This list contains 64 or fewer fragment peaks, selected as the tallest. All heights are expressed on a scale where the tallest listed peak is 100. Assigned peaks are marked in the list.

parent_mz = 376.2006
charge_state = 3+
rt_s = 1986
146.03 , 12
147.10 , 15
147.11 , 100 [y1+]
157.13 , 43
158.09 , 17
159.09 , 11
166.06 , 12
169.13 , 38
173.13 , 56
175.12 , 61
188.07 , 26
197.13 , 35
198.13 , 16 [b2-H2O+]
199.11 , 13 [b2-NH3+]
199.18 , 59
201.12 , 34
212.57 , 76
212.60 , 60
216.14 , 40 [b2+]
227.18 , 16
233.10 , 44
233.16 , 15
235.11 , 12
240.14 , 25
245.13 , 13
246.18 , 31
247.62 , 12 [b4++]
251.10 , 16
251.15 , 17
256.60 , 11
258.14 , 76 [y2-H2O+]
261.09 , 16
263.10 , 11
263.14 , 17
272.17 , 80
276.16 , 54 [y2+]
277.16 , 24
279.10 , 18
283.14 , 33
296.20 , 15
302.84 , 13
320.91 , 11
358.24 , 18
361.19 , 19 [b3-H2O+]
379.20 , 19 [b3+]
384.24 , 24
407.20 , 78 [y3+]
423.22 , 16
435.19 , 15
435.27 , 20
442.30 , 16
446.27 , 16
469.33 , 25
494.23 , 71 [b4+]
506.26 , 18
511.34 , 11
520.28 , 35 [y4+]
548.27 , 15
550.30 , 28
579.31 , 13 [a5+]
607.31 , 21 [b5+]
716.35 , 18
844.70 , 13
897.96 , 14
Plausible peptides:
- SKYDILMEK (99%)
Modified residues: none
Monoisotopic mass: 1125.5740 Da
Precursor mass error: +5.3 ppm
From protein: General transcription factor 3C polypeptide 1 (GTF3C1, Q12789)
Position in protein: 253-261
Protein's organism: Homo sapiens
Precursor neutral mass: 1125.580 Da
Residues whose order the peaks leave open: S1-K2

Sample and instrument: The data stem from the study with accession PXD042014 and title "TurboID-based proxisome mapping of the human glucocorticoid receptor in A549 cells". Organism(s): Homo sapiens. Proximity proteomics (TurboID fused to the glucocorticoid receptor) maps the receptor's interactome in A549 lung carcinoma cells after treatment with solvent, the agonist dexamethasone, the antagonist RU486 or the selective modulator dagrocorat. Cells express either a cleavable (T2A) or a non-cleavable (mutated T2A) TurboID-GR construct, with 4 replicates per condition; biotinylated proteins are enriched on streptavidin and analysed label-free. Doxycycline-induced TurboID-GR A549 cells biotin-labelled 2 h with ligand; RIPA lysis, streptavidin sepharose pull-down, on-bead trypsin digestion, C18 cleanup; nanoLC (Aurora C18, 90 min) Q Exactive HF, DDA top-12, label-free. Sample conditions: strain: A549; material: cells; extract: streptavidin pull-down of biotinylated proteins. The digest was prepared with trypsin. Instrument: Q Exactive HF (fragmentation by HCD).